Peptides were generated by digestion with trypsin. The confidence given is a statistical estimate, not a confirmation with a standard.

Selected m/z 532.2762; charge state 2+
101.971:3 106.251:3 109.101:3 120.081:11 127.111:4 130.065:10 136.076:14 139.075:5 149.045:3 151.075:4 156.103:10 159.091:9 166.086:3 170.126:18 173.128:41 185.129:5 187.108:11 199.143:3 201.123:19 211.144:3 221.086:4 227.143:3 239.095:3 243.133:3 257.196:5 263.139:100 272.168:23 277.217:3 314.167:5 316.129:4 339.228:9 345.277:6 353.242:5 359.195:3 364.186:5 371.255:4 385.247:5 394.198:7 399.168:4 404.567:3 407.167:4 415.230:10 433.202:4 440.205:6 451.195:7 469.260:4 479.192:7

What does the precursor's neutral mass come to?
Applying (m/z − 1.00728) × 2 yields 1062.538 Da.

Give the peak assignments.
- y2, 263.139
- a2, 173.128
- b2, 201.123
- Imm-F, 120.081
- Imm-W, 159.091
- internal-LA, 185.129
- y3, 364.186
- b4, 385.247
- internal-EW, 316.129
- internal-IE, 243.133
- y1, 166.086

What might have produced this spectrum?
#1 SLAIEWTPF, very high

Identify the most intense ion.
Ion y2 is the peak at m/z 263.139: the last 2 residues (PF), charge 1+.